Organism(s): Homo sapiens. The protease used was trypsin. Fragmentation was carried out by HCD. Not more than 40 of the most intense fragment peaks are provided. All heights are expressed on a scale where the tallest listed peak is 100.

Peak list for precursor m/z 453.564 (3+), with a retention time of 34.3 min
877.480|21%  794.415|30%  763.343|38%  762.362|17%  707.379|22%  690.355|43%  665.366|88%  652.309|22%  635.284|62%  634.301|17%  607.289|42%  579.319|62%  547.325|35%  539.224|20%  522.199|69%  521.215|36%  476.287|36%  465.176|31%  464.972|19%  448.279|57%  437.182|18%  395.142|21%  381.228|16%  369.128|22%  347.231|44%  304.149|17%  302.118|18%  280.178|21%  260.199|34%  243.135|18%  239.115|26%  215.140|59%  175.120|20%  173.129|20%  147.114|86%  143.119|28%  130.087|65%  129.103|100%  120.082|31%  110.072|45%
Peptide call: QN(deam)THGIQMTSIK - firm
Elemental formula: C56H95N17O20S
Calculated monoisotopic mass: 1357.6660 Da
Bond coverage: 8 of 11
Protein match: Tumor protein 63 (TP63, Q9H3D4)
Protein positions: 380-391
Species: Homo sapiens
Residues whose order the peaks leave open: Q1-H4
Assignments: 110.072 is imm(H); 129.103 is y1-18; 130.087 is y1-17; 147.114 is y1; 239.115 is internal TH; 260.199 is y2; 347.231 is y3; 448.279 is y4; 465.176 is b4-17; 521.215 is b5-18; 522.199 is b5-17; 539.224 is b5; 579.319 is y5; 634.301 is b6-18; 635.284 is b6-17; 652.309 is b6; 690.355 is y6-17; 707.379 is y6; 762.362 is b7-18; 763.343 is b7-17; 877.480 is y8